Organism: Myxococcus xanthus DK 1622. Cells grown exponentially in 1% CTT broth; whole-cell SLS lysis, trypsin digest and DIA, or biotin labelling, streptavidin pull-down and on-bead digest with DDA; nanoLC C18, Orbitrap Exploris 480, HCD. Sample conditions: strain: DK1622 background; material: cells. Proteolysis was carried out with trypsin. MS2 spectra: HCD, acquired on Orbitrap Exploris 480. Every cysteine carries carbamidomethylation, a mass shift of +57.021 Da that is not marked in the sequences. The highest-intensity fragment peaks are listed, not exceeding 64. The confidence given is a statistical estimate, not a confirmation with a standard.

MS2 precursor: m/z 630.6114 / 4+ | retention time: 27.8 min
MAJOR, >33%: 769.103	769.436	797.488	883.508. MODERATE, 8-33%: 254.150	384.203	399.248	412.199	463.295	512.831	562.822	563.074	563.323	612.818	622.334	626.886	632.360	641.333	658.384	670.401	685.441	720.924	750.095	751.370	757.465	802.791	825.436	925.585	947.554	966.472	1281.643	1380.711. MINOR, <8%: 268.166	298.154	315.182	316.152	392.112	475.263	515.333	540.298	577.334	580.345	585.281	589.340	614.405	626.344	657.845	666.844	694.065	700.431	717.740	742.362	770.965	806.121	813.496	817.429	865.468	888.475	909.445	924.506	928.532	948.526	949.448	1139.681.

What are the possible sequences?
LTGPAWKPEVTSLDVKPAVAQIAK (0.99)

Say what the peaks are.
797.488 = y8, 769.436 = y22+++ isotope, 769.103 = y22+++, 883.508 = y17++, 802.791 = y23+++, 399.248 = y8++, 750.095 = y21+++, 563.074 = y21++++ isotope, 254.150 = b3-H2O, 947.554 = y18++, 412.199 = int GPAW, 463.295 = y9++, 563.323 = y21++++ 2nd isotope, 720.924 = y14++, 562.822 = y21++++, 925.585 = y9, 512.831 = y10++, 670.401 = y13++, 626.886 = y12++, 315.182 = int WK, 717.740 = y20+++, 694.065 = y19+++, 268.166 = int PAV, 1139.681 = y11, 580.345 = int PAVAQI, 700.431 = y7, 589.340 = y17+++, 540.298 = b10++
Another precursor seems to contribute: VTDIEPGLVGGTEFSNVR/3 at m/z 630.66, with 316.152 = b3, 475.263 = y4, 622.334 = y5, 751.370 = y6, 825.436 = b8, 909.445 = y8, 924.506 = b9